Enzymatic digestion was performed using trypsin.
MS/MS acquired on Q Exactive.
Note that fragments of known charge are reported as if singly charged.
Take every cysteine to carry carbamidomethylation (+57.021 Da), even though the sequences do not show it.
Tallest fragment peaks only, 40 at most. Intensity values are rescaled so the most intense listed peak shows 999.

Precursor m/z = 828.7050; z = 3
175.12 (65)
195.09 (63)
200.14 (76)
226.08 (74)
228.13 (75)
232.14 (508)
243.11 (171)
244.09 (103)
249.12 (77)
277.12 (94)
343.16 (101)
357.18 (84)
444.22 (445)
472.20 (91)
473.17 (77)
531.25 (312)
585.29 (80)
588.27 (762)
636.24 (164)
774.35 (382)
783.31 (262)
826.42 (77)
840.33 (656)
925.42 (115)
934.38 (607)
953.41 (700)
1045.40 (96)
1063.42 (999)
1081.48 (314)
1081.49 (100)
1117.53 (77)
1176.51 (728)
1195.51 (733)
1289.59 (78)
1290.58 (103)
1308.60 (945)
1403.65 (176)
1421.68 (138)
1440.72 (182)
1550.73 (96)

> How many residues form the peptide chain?
21 amino acid residues.

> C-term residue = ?
Arginine (R).

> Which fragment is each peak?
ion	m/z
y_1 +R	175.12
y_2 +G	232.14
y_4 +PD	444.22
y_5 +S	531.25
y_6 +G	588.27
y_7 +W	774.35
y_8 +C	934.38
y_9 +E	1063.42
y_10 +I	1176.51
y_11 +L	1289.59
y_12 +N	1403.65
b_2 +HG	195.09
b_4 +YD	473.17
b_5 +Y	636.24
b_6 +F	783.31
b_7 +G	840.33
b_8 +I	953.41
b_9 +Q	1081.48
b_10 +N	1195.51
b_11 +L	1308.60
b_12 +I	1421.68
b_13 +E	1550.73
y_9-H2O	1045.40
b_11-H2O	1290.58
a_8	925.42
NL-CO internal	200.14
NL internal	228.13
QN internal	243.11

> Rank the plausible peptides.
HGYDYFGIQNLIECWGSPDGR, secure, 99%

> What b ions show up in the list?
b2, b4, b5, b6, b7, b8, b9, b10, b11, b12 and b13.